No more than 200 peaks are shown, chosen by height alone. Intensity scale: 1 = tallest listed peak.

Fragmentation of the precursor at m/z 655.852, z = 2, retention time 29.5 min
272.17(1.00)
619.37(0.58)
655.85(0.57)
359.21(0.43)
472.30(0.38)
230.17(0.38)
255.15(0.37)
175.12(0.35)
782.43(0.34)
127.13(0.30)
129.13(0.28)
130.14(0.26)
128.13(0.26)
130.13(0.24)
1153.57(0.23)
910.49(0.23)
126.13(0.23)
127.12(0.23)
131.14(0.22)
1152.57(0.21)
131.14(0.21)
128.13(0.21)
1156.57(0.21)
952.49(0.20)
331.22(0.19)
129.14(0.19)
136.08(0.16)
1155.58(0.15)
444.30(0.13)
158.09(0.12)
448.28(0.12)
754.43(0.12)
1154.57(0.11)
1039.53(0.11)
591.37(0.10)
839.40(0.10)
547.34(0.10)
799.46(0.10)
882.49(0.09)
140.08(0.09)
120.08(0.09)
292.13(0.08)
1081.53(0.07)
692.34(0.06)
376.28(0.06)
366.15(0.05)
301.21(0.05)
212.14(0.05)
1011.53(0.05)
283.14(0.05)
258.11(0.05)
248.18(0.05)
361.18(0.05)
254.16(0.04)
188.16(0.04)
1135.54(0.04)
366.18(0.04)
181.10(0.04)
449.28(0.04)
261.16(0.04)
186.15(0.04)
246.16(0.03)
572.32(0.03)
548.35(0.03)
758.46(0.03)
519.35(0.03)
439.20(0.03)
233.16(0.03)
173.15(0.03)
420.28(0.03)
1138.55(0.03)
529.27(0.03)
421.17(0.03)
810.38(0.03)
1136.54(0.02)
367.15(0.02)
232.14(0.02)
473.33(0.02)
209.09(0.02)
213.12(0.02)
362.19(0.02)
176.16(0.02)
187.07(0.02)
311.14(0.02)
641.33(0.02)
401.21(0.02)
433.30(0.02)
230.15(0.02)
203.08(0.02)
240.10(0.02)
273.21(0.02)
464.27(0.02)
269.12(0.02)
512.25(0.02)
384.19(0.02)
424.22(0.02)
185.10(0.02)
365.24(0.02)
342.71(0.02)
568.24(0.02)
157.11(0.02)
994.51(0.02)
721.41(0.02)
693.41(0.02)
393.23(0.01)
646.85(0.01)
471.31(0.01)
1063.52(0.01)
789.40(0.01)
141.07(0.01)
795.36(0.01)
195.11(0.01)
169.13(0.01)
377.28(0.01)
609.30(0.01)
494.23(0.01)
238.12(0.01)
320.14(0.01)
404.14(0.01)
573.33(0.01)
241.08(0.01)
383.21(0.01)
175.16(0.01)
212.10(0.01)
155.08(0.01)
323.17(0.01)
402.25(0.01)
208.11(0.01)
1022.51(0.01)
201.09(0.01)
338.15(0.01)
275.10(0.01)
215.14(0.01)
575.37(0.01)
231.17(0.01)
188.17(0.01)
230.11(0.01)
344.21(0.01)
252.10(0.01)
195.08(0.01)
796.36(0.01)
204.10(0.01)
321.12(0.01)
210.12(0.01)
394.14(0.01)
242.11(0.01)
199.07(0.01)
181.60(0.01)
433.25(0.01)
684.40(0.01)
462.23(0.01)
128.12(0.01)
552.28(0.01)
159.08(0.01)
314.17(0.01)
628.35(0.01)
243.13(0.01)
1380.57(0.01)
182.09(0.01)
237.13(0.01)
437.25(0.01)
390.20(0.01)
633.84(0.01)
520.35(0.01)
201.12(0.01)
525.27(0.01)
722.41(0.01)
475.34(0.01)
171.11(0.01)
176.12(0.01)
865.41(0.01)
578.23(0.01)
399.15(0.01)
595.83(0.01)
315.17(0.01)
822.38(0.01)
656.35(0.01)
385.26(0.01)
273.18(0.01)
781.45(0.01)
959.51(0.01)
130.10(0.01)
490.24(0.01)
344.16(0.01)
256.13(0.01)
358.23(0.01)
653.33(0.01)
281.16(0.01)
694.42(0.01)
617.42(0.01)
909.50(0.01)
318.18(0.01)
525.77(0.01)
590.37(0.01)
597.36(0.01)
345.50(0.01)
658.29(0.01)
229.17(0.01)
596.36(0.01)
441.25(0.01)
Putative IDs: {"(+229.16)-EIFYQEPR": "99%"}
Mods: a TMT 6/10/11-plex tag on the N-terminus | Formula: C58[13C]4H92N13[15N]O17 | Matched intensity: 73% | Cleavages seen: 7 of 7 | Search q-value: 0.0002 | Source protein: Proline-rich protein 3 (Prr3, Q6MG07) | Taxon: Rattus norvegicus | Measured neutral mass: 1309.689 Da
Peak labels:
mz,ion
175.12,y1
272.17,y2
401.21,y3
529.27,y4
692.34,y5
839.40,y6
952.49,y7
359.21,b1
472.30,b2
619.37,b3
782.43,b4
910.49,b5
1039.53,b6
157.11,y1-H2O
158.09,y1-NH3
254.16,y2-H2O
255.15,y2-NH3
383.21,y3-H2O
384.19,y3-NH3
512.25,y4-NH3
822.38,y6-NH3
1022.51,b6-NH3
331.22,a1
444.30,a2
591.37,a3
754.43,a4
882.49,a5
1011.53,a6
646.85,precursor-H2O(2+)
655.85,precursor(2+)
230.11,int. QE-CO
233.16,int. IF-CO
240.10,int. QE-H2O
258.11,int. QE
261.16,int. IF
283.14,int. FY-CO
292.13,int. YQ
311.14,int. FY
421.17,int. YQE
424.22,int. IFY
439.20,int. FYQ
552.28,int. IFYQ
568.24,int. FYQE
120.08,Imm-F
136.08,Imm-Y
230.17,tag ion
126.13,reporter
127.12,reporter
127.13,reporter
128.12,reporter
128.13,reporter
128.13,reporter
129.13,reporter
129.14,reporter
130.13,reporter
130.14,reporter
131.14,reporter
131.14,reporter
176.12,y1 13C
231.17,tag ion 13C
273.18,y2 13C
656.35,precursor(2+) 13C

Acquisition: The sample originates from Rattus norvegicus. Sample details: material: whole brain. The proteins had been digested by trypsin. Setup: Orbitrap Fusion, HCD.